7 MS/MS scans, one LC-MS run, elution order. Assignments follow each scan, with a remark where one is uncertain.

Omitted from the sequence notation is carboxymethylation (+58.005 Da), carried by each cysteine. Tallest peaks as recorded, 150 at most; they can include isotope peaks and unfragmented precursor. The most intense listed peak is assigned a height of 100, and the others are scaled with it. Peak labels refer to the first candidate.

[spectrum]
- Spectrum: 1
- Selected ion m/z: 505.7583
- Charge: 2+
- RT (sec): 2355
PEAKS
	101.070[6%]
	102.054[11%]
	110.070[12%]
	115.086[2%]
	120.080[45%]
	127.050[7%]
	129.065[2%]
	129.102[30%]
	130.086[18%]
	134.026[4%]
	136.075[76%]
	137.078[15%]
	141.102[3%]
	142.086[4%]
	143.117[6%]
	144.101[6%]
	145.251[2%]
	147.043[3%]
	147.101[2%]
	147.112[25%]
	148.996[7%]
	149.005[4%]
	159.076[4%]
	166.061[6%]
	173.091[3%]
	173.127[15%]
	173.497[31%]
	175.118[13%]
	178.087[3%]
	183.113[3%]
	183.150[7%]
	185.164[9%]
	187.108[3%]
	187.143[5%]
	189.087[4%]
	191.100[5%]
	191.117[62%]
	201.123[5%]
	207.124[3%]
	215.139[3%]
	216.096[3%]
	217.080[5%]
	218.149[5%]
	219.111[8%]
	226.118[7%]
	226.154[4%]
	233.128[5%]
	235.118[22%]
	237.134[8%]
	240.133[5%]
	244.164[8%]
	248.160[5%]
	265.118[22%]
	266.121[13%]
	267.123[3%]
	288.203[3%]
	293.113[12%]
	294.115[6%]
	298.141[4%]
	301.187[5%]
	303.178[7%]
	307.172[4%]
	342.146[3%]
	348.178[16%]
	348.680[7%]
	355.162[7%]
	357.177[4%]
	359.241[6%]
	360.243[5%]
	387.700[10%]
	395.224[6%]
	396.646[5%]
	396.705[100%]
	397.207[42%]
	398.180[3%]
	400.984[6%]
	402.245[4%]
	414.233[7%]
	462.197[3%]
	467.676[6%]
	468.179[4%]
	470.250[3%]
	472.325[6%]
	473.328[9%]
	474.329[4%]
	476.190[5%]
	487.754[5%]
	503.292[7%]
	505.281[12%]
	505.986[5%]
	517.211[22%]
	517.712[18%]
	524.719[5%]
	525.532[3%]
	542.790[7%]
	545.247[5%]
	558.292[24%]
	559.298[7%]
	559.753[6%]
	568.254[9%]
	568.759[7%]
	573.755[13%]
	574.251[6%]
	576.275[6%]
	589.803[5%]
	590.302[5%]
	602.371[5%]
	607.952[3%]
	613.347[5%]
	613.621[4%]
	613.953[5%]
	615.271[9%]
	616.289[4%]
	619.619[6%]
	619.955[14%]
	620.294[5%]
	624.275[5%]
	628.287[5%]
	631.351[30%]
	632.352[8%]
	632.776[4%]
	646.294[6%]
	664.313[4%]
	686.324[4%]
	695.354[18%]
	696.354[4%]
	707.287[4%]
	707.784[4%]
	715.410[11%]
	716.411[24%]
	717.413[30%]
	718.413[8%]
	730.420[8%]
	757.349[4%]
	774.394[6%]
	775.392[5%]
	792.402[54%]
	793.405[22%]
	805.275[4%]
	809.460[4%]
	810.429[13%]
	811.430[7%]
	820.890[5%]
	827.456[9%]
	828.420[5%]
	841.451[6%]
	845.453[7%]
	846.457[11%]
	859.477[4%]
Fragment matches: 147.112 [y1+ +K], 248.160 [y2+ +T], 395.224 [y3+ +F], 558.292 [y4+ +Y], 695.354 [y5+ +H], 348.178 [y5++], 792.402 [y6+ +P], 396.705 [y6++], 219.111 [b2+ +AF], 616.289 [b5+ +PHY], 129.102 [y1-H2O+], 130.086 [y1-NH3+], 774.394 [y6-H2O+], 387.700 [y6-H2O++], 191.117 [a2+], 207.124 [int. PH-CO], 235.118 [int. PH], 398.180 [int. PHY], 545.247 [int. FPHY], 646.294 [int. PHYFT], 110.070 [Imm-H], 120.080 [Imm-F], 136.075 [Imm-Y], 137.078 [Imm-Y M+1], 348.680 [y5++ M+1], 397.207 [y6++ M+1], 559.298 [y4+ M+1], 696.354 [y5+ M+1], 775.392 [y6-H2O+ M+1], 793.405 [y6+ M+1]
Peptide matches:
  AFPHYFTK, probability 0.99
Modified residues: none
Error: -0.1 ppm
Bond coverage: 6 of 7
Organism: Sus scrofa
Neutral mass: 1009.502 Da
Stretches of unproven order: A1-F2

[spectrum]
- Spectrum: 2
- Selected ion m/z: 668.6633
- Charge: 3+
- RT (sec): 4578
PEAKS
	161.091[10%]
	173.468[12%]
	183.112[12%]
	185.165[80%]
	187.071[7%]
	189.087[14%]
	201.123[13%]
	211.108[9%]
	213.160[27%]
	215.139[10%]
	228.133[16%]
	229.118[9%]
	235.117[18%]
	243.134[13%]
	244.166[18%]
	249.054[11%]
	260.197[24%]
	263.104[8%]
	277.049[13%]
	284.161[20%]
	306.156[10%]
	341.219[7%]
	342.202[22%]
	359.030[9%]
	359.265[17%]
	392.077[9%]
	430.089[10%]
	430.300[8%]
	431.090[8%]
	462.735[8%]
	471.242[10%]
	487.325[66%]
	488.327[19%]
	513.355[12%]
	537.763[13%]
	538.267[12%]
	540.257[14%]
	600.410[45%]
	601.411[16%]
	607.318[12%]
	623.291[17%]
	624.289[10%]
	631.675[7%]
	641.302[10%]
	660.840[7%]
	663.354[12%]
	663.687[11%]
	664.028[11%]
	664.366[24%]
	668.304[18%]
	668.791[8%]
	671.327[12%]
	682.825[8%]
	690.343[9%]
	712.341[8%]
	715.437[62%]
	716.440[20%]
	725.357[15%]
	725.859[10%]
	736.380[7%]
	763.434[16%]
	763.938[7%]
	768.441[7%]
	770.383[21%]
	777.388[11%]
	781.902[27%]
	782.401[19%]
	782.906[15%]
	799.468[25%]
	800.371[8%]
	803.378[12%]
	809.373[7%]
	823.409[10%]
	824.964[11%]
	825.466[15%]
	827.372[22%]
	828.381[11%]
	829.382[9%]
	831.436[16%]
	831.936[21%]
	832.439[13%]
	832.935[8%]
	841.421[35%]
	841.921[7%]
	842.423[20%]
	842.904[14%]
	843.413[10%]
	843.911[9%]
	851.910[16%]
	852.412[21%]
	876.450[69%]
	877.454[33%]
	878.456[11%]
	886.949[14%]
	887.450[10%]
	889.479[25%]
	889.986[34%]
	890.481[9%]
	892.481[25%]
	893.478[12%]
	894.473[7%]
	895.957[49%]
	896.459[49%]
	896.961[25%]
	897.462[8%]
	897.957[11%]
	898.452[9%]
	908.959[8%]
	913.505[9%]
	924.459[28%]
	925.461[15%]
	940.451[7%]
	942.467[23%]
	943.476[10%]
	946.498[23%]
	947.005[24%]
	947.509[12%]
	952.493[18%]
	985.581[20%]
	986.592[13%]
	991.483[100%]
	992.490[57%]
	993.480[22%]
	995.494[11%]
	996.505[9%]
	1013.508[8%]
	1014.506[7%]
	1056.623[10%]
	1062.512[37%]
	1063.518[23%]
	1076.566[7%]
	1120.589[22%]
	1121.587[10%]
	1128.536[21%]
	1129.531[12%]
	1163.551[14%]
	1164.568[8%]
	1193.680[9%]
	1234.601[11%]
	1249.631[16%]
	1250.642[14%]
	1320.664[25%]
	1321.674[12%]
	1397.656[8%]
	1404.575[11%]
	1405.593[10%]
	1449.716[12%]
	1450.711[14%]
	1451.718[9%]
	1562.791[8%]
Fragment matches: 260.197 [y2+ +LK], 359.265 [y3+ +V], 430.300 [y4+ +A], 487.325 [y5+ +G], 244.166 [y5++], 600.410 [y6+ +L], 715.437 [y7+ +D], 876.450 [y8+ +C], 991.483 [y9+ +D], 1062.512 [y10+ +A], 1163.551 [y11+ +T], 1234.601 [y12+ +A], 1397.656 [y13+ +Y], 803.378 [y15++ +HA], 851.910 [y16++ +P], 189.087 [b2+ +ST], 607.318 [b6+], 770.383 [b7+ +Y], 841.421 [b8+ +A], 942.467 [b9+ +T], 1013.508 [b10+ +A], 1128.536 [b11+ +D], 1404.575 [b13+ +CD], 842.904 [y16-H2O++], 284.161 [b3-H2O+], 823.409 [b8-H2O+], 924.459 [b9-H2O+], 462.735 [b9-H2O++], 995.494 [b10-H2O+], 161.091 [a2+], 185.165 [int. VL-CO], 187.071 [int. AD], 201.123 [int. DL-CO], 213.160 [int. VL], 215.139 [int. TI], 228.133 [int. GAV], 229.118 [int. DL], 235.117 [int. PH], 249.054 [int. DC-CO], 277.049 [int. DC], 306.156 [int. PHA], 341.219 [int. LGAV], 392.077 [int. DCD], 540.257 [int. PHAYA], 641.302 [int. PHAYAT], 488.327 [y5+ M+1], 601.411 [y6+ M+1], 716.440 [y7+ M+1], 842.423 [b8+ M+1], 843.413 [y16-H2O++ M+1], 843.911 [y16-H2O++ M+2], 852.412 [y16++ M+1], 877.454 [y8+ M+1], 878.456 [y8+ M+2], 925.461 [b9-H2O+ M+1], 943.476 [b9+ M+1], 992.490 [y9+ M+1], 996.505 [b10-H2O+ M+1], 1014.506 [b10+ M+1], 1063.518 [y10+ M+1], 1129.531 [b11+ M+1]
Peptide matches:
  STIPHAYATADCDLGAVLK, probability 0.99
Modified residues: only the fixed ones
Error: +0.5 ppm
Bond coverage: 15 of 18
Neutral mass: 2002.968 Da
Stretches of unproven order: S1-T2, H5-A6, L18-K19

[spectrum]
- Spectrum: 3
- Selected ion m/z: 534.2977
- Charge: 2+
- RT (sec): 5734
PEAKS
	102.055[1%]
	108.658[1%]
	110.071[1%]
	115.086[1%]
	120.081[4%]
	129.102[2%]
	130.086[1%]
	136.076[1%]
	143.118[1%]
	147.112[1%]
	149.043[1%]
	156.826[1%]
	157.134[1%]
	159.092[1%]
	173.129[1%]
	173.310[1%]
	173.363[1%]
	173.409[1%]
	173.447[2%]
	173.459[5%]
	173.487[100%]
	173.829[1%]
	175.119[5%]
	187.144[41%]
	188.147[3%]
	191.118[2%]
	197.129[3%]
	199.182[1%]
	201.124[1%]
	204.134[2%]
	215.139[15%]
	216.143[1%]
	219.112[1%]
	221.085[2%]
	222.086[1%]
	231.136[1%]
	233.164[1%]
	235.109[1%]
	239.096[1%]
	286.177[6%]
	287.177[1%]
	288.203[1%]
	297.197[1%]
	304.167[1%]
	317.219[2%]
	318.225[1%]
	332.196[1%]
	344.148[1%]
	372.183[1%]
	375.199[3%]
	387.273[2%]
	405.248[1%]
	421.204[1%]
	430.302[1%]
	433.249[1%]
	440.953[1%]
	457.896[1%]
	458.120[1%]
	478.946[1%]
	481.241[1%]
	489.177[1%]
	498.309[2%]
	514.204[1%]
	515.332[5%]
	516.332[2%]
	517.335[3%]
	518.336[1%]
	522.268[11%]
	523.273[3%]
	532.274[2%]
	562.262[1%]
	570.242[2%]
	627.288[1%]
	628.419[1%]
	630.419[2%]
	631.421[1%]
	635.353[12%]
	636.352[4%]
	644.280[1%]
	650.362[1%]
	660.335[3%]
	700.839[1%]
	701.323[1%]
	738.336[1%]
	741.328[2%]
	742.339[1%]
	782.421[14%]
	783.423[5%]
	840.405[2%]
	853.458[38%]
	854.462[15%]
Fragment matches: 175.119 [y1+ +R], 375.199 [y3+ +AE], 522.268 [y4+ +F], 635.353 [y5+ +L], 782.421 [y6+ +F], 853.458 [y7+ +A], 215.139 [b2+ +TL], 286.177 [b3+ +A], 433.249 [b4+ +F], 197.129 [b2-H2O+], 187.144 [a2+], 405.248 [a4+], 191.118 [int. AF-CO], 219.112 [int. AF], 332.196 [int. LAF], 102.055 [Imm-E], 120.081 [Imm-F], 188.147 [a2+ M+1], 216.143 [b2+ M+1], 523.273 [y4+ M+1], 636.352 [y5+ M+1], 783.423 [y6+ M+1], 854.462 [y7+ M+1]
Peptide matches:
  TLAFLFAER, probability 0.99
Modified residues: none
Error: -0.3 ppm
Bond coverage: 6 of 8
Neutral mass: 1066.581 Da
Stretches of unproven order: T1-L2, A7-E8
Probable second peptide in the scan: DFNHINVELSLLGK, charge 3, m/z 533.62; its peaks: 147.112 [y1+], 204.134 [y2+], 317.219 [y3+], 430.302 [y4+], 514.204 [b4+], 517.335 [y5+], 627.288 [b5+], 630.419 [y6+], 741.328 [b6+], 840.405 [b7+]

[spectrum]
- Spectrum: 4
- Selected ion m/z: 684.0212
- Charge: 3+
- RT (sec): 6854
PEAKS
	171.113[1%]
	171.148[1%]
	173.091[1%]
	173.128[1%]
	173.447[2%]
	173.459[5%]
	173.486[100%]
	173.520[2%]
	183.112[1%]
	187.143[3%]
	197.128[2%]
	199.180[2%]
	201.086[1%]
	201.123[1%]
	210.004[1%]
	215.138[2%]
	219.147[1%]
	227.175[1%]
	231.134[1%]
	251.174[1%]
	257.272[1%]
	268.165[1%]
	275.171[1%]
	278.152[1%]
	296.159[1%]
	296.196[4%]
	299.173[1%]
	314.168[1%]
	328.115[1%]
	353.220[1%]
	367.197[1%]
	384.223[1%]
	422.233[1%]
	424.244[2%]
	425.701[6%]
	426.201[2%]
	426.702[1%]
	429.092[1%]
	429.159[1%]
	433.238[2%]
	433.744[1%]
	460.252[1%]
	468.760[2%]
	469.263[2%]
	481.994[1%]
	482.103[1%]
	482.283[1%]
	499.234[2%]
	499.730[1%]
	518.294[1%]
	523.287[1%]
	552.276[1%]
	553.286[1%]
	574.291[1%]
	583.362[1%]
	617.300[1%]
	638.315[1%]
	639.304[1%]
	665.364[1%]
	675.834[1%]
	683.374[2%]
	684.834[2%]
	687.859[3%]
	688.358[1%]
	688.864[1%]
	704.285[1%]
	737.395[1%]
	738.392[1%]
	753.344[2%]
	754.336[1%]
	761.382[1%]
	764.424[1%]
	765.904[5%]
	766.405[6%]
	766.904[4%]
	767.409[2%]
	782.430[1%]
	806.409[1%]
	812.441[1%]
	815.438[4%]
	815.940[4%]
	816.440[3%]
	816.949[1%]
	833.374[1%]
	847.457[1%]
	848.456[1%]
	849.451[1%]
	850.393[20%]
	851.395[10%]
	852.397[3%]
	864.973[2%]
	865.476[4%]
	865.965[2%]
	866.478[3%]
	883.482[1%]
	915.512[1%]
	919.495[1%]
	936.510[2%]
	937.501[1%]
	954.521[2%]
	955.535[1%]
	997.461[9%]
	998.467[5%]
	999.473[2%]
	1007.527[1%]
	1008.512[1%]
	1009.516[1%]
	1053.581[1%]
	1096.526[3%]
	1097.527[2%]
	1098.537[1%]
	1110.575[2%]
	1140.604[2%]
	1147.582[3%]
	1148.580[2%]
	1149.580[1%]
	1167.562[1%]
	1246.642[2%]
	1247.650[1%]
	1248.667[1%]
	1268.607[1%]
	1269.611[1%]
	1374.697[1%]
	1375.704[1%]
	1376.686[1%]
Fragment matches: 275.171 [y2+ +QK], 422.233 [y3+ +F], 523.287 [y4+ +T], 638.315 [y5+ +D], 753.344 [y6+ +D], 850.393 [y7+ +P], 425.701 [y7++], 997.461 [y8+ +F], 499.234 [y8++], 1096.526 [y9+ +V], 1167.562 [y10+ +A], 1268.607 [y11+ +T], 201.086 [b2+ +EA], 314.168 [b3+ +L], 782.430 [b8+], 883.482 [b9+ +T], 954.521 [b10+ +A], 1053.581 [b11+ +V], 833.374 [y7-NH3+], 675.834 [y12-NH3++], 296.159 [b3-H2O+], 367.197 [b4-H2O+], 552.276 [b6-H2O+], 665.364 [b7-H2O+], 764.424 [b8-H2O+], 865.476 [b9-H2O+], 936.510 [b10-H2O+], 937.501 [b10-NH3+], 173.091 [a2+], 299.173 [int. QGL], 328.115 [int. PDD], 384.223 [int. ALAQ], 429.159 [int. PDDT], 704.285 [int. PDDTFQ], 426.201 [y7++ M+1], 426.702 [y7++ M+2], 851.395 [y7+ M+1], 852.397 [y7+ M+2], 866.478 [b9-H2O+ M+1], 998.467 [y8+ M+1], 999.473 [y8+ M+2], 1097.527 [y9+ M+1], 1098.537 [y9+ M+2], 1269.611 [y11+ M+1]
Peptide matches:
  EALAQGLVTAVFPDDTFQK, probability 0.90
Modified residues: none
Error: -0.0 ppm
Bond coverage: 12 of 18
Neutral mass: 2049.042 Da
Stretches of unproven order: E1-A2, A4-V8, Q18-K19

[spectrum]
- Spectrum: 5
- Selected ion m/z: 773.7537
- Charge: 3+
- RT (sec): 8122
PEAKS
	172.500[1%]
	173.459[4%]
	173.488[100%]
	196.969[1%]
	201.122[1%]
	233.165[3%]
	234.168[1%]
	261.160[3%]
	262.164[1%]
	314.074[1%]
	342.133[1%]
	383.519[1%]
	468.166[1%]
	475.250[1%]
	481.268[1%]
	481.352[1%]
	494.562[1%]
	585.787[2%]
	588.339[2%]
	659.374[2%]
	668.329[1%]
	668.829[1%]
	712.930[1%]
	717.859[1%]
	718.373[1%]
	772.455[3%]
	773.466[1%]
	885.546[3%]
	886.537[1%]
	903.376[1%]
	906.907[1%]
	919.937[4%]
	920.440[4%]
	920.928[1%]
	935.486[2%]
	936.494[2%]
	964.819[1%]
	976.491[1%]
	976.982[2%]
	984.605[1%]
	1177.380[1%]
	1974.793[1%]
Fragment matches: 475.250 [y4+], 588.339 [y5+ +L], 659.374 [y6+ +A], 885.546 [y8+ +LI], 984.605 [y9+ +V], 668.329 [b12++], 717.859 [b13++ +V], 201.122 [y2-NH3+], 585.787 [b11-H2O++], 668.829 [b12++ M+1]
Peptide matches:
  NTEEKDVSLTAFVLIALQEAK, probability 0.60
  none of these, probability 0.40
Neutral mass: 2318.239 Da

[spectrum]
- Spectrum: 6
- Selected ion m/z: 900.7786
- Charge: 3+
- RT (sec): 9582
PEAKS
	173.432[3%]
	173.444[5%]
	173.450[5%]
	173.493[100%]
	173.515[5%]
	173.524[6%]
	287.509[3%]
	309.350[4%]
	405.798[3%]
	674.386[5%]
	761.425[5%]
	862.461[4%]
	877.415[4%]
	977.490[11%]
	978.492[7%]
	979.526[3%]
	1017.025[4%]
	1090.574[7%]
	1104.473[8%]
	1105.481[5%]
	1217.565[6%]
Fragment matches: 674.386 [y6+], 761.425 [y7+ +S], 862.461 [y8+ +T], 977.490 [y9+ +D], 1090.574 [y10+ +L], 1104.473 [b10+], 1217.565 [b11+ +L], 978.492 [y9+ M+1], 1105.481 [b10+ M+1]
Peptide matches:
  AVAFQDCPVDLFFVLDTSESVALR, probability 0.90
Modified residues: only the fixed ones
Error: -0.5 ppm
Bond coverage: 7 of 23
Neutral mass: 2699.314 Da
Stretches of unproven order: A1-D10, F12-V14, E19-R24

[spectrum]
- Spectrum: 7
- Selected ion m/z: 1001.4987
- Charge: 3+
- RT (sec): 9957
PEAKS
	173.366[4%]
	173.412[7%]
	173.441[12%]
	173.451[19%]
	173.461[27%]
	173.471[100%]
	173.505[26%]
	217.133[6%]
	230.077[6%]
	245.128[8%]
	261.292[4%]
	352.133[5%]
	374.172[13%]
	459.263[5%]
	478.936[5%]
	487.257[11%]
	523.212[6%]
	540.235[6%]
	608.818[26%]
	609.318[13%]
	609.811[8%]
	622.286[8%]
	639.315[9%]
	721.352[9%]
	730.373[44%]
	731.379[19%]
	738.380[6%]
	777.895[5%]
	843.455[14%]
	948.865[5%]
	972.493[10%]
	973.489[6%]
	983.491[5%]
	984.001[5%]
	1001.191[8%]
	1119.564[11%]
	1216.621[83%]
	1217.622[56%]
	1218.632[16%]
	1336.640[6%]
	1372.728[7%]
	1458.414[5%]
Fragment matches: 730.373 [y7+], 843.455 [y8+ +L], 972.493 [y9+ +E], 1119.564 [y10+ +F], 1216.621 [y11+ +P], 608.818 [y11++], 1372.728 [y13+ +GV], 230.077 [b2+ +DN], 540.235 [b5+ +NPV], 639.315 [b6+ +V], 738.380 [b7+ +V], 523.212 [b5-NH3+], 622.286 [b6-NH3+], 721.352 [b7-NH3+], 217.133 [int. PF-CO], 245.128 [int. PF], 352.133 [int. MYG], 374.172 [int. ELM], 487.257 [int. PFEL], 609.318 [y11++ M+1], 731.379 [y7+ M+1], 973.489 [y9+ M+1], 1217.622 [y11+ M+1], 1218.632 [y11+ M+2]
Peptide matches:
  DNNPVVVLENELMYGVPFELPAEAQSK, probability 0.90
Modified residues: none
Error: -0.0 ppm
Bond coverage: 10 of 26
Organism: Sus scrofa
Neutral mass: 3001.474 Da
Stretches of unproven order: D1-N2, N3-V5, L8-Y14, G15-V16, P21-K27

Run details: Sampled organism(s): Sus scrofa. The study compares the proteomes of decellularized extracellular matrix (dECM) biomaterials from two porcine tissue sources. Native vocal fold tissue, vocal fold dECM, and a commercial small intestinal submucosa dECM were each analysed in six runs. Sample details: material: vocal fold; treatment: native (not decellularized). Enzymatic digestion was performed using trypsin. Acquisition was done on Orbitrap Fusion.